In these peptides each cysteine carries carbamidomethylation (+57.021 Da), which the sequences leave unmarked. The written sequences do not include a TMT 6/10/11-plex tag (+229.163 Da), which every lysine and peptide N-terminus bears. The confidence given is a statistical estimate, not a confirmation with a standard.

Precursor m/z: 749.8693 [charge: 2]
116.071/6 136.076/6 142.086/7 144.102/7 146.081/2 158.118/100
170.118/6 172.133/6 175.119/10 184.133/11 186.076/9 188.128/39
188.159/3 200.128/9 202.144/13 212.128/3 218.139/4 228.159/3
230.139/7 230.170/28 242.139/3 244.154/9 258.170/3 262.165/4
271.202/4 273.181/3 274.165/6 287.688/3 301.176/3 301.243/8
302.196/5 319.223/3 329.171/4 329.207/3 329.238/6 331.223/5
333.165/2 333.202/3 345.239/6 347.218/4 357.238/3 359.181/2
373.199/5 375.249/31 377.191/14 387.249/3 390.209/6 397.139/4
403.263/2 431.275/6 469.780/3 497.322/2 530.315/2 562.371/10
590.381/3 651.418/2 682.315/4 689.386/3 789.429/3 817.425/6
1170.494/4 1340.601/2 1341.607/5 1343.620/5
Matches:
1. VSNTGEYESQR - 90%
Molecular formula: C59[13C]4H100N17[15N]O24
Monoisotopic mass: 1497.7262 Da
Mass error: -1.5 ppm
From protein: Isoform 2 of Probable thioesterase PNKD (Pnkd, Q69ZP3-2)
Protein positions: 113-123
Protein's organism: Mus musculus
Residues whose order the peaks leave open: S2-N3, T4-E6, Y7-E8, S9-Q10
Assignments:
136.076: immonium Y
175.119: y1
230.170: whole tag
301.243: a1
329.238: b1
390.209: y3
530.315: b3
682.315: y5
789.429: a6
817.425: b6
1170.494: y10

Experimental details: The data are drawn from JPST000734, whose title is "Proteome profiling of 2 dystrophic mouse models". Organism: Mus musculus. Sample details: strain: C57BL/6 background; material: tibialis anterior muscle; health: mixed: healthy and Duchenne muscular dystrophy models; multiplexed genotypes: wild type, mdx, mdx52 (3 mice each); fraction: IEF fraction 52. The peptides result from digestion with trypsin. Spectra from Q Exactive, fragmentation method HCD.